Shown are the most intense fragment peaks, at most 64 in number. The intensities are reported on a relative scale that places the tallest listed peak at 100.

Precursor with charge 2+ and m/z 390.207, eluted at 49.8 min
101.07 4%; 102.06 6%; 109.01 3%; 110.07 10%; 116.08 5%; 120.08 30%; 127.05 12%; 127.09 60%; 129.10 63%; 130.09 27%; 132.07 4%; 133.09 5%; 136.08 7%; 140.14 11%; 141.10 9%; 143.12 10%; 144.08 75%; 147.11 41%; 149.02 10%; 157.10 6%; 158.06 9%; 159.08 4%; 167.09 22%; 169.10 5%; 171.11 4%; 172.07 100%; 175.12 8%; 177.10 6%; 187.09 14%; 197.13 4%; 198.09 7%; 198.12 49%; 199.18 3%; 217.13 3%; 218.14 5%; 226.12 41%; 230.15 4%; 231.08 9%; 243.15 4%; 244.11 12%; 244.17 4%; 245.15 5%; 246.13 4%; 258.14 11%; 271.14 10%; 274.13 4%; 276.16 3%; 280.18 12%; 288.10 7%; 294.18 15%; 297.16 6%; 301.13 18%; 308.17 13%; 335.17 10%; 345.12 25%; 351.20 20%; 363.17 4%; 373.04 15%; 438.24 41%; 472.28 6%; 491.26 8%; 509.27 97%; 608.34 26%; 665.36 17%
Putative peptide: [Carbamidomethyl]-GGVASGFK (confidence 0.85); or another sequence or form (confidence 0.15)
Formula: C34H54N10O11
Calculated mass: 778.3974 Da
Bond coverage: 7 of 7
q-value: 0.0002
Precursor neutral mass: 778.399 Da
Residues the ladder does not order: none
Marked peaks:
101.07 4% ?; 102.06 6% ?; 109.01 3% ?; 110.07 10% ?; 116.08 5% ?; 120.08 30% Imm-F; 127.05 12% ?; 127.09 60% ?; 129.10 63% y1-18; 130.09 27% y1-17; 132.07 4% ?; 133.09 5% ?; 136.08 7% ?; 140.14 11% ?; 141.10 9% ?; 143.12 10% VA-28 internal; 144.08 75% a2; 147.11 41% y1; 149.02 10% ?; 157.10 6% GV internal; 158.06 9% ?; 159.08 4% AS internal; 167.09 22% ?; 169.10 5% ?; 171.11 4% VA internal; 172.07 100% b2; 175.12 8% ?; 177.10 6% ?; 187.09 14% ?; 197.13 4% ?; 198.09 7% ?; 198.12 49% ?; 199.18 3% ?; 217.13 3% ?; 218.14 5% ?; 226.12 41% ?; 230.15 4% ?; 231.08 9% ?; 243.15 4% a3; 244.11 12% ?; 244.17 4% ?; 245.15 5% ?; 246.13 4% y5-18(2+); 258.14 11% VAS internal; 271.14 10% b3; 274.13 4% ?; 276.16 3% ?; 280.18 12% ?; 288.10 7% ?; 294.18 15% y2; 297.16 6% ?; 301.13 18% ?; 308.17 13% ?; 335.17 10% ?; 345.12 25% ?; 351.20 20% y3; 363.17 4% ASGF internal; 373.04 15% ?; 438.24 41% y4; 472.28 6% ?; 491.26 8% y5-18; 509.27 97% y5; 608.34 26% y6; 665.36 17% y7

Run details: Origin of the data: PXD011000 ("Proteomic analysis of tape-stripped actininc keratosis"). Taxonomy: Homo sapiens. Tape-stripped stratum corneum; RapiGest extraction with sonication and heating, TCEP reduction, iodoacetamide alkylation, trypsin digestion, Oasis HLB desalting; label-free LC-MS/MS on Q Exactive. Protease for the digest: trypsin. The measurements used Q Exactive as the mass spectrometer and HCD for fragmentation.